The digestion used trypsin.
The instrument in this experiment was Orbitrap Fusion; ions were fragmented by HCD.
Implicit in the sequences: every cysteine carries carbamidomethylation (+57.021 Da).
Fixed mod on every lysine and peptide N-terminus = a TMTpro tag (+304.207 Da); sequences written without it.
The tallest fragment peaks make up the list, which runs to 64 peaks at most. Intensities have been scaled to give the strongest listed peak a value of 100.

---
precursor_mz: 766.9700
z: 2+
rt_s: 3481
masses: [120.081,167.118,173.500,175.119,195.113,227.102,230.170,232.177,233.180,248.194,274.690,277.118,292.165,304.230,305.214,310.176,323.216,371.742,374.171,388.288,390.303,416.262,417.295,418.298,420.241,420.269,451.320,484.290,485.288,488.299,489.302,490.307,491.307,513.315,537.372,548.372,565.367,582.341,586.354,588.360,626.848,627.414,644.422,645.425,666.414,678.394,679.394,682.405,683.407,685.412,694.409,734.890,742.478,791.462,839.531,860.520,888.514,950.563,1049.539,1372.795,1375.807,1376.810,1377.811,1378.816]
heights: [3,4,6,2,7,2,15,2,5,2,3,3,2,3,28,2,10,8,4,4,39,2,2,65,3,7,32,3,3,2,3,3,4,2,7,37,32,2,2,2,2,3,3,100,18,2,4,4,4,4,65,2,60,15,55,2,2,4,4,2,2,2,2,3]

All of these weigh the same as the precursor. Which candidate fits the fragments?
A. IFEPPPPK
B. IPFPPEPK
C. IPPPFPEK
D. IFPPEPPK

Answer: A
Count of matched b and y ions: 12 for A, 3 for B, 2 for C and 6 for D.

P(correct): 99%
Explained peaks:
- 645.425: y3
- 418.298: b1
- 694.409: b3
- 742.478: y4
- 839.531: y5
- 390.303: a1
- 548.372: y2
- 565.367: b2
- 451.320: y1
- 305.214: whole tag
- 666.414: a3
- 791.462: b4
- 371.742: y4++
- 195.113: internal PP
- 537.372: a2
- 420.269: y5++
- 374.171: internal FEP
- 950.563: y6-H2O
- 167.118: internal PP-CO
- 627.414: y3-H2O
- 120.081: immonium F
- 277.118: internal FE
- 888.514: b5
- 227.102: internal EP
- 860.520: a5
- 292.165: internal PPP